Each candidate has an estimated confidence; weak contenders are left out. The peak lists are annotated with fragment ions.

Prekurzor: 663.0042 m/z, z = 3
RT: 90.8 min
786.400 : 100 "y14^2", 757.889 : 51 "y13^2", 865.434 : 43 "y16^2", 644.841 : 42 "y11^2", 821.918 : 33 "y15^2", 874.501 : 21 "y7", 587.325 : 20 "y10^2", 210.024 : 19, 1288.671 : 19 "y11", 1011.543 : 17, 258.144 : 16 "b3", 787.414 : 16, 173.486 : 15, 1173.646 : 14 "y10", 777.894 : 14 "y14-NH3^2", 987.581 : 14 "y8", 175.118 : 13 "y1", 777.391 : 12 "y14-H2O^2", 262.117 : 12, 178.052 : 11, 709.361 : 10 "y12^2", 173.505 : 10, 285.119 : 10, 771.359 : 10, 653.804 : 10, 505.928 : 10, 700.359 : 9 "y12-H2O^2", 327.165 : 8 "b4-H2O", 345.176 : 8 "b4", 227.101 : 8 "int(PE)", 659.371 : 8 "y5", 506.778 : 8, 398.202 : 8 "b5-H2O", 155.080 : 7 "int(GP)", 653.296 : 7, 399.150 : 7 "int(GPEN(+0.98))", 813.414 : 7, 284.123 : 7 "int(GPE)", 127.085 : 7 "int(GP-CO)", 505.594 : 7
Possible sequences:
* SGLSAGPEN(+0.98)GELSKEELIR - 99%
Modifications: deamidation on N9
Chemical formula: C83H139N23O33
Calculated mass: 1985.9906 Da
Error: +0.1 ppm
Backbone bonds with an ion: 11 of 18
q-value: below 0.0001
Source protein: Signal recognition particle receptor subunit alpha (Srpra, Q9DBG7)
Position in protein: 192-210
Species: Mus musculus

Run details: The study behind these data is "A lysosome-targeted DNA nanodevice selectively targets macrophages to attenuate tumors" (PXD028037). The biological source of the sample is Mus musculus. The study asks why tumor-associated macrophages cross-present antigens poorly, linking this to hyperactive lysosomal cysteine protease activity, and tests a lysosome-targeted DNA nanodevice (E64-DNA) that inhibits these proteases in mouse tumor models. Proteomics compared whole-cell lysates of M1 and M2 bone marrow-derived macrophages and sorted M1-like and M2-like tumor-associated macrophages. Proteins were digested with trypsin. Instrument and fragmentation method: Orbitrap Fusion Lumos, HCD.